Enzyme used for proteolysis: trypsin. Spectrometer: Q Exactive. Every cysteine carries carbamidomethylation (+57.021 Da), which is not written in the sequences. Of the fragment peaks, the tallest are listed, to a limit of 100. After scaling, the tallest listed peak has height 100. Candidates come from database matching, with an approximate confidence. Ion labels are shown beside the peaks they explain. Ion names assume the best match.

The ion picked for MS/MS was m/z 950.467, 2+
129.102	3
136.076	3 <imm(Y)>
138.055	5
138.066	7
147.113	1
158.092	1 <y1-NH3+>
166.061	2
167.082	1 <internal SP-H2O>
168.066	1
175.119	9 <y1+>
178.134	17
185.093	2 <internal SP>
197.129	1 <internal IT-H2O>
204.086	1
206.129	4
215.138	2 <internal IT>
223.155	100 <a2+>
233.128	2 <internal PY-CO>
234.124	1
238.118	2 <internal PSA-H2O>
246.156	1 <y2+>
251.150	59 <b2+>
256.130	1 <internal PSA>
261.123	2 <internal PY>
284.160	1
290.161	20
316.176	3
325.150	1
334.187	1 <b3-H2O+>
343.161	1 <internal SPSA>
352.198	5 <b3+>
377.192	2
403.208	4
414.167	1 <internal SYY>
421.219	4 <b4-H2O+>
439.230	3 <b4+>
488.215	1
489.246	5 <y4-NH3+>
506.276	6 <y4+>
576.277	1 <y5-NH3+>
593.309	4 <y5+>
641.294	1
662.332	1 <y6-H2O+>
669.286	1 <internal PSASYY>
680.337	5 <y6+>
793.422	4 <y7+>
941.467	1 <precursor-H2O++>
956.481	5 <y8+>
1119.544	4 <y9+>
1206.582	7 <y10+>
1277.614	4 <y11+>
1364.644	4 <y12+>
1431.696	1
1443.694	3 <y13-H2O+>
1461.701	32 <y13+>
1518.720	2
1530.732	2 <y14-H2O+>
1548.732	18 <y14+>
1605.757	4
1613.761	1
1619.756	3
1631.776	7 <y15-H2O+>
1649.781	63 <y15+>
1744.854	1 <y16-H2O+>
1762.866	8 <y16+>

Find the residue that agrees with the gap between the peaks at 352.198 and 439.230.
Difference 87.032, in line with serine (S) (residue mass 87.032).

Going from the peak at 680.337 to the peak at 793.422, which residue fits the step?
The spacing of 113.085 matches leucine or isoleucine (L/I), whose residue mass is 113.084.

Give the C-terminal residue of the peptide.
The residue is arginine (R).

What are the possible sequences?
HITSPSASYYLSSPYAR (99%)

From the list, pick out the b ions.
b2, b3 and b4.